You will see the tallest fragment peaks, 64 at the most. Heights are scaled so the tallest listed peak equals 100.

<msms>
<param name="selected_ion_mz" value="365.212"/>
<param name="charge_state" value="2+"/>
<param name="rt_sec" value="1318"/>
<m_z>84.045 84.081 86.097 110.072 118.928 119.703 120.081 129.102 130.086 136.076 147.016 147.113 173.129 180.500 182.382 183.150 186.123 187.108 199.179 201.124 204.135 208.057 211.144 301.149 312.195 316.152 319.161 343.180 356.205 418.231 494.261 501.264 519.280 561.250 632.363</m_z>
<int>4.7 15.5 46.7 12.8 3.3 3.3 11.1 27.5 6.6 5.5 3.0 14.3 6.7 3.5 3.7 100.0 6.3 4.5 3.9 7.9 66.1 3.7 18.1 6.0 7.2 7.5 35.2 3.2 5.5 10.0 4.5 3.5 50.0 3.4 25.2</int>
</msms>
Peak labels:
K-NH3 immonium	84.081
L/I immonium	86.097
y1-H2O+	129.102
y1-NH3+	130.086
y1+	147.113
internal TV-CO	173.129
a2+	183.150
y2-H2O+	186.123
y2-NH3+	187.108
internal TV	201.124
y2+	204.135
b2+	211.144
y3-H2O+	301.149
b3+	312.195
internal TVD	316.152
y3+	319.161
precursor-H2O++	356.205
y4+	418.231
y5-H2O+	501.264
y5+	519.280
y6+	632.363
Best candidate: PITVDGK (confident)
Modified residues: none
Elemental formula: C32H56N8O11
Explained intensity: 87%
Bond coverage: 6 of 6
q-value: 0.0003

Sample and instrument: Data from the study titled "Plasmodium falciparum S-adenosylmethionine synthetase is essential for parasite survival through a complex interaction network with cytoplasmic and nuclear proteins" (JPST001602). Cleavage enzyme: trypsin. Fragmented using HCD.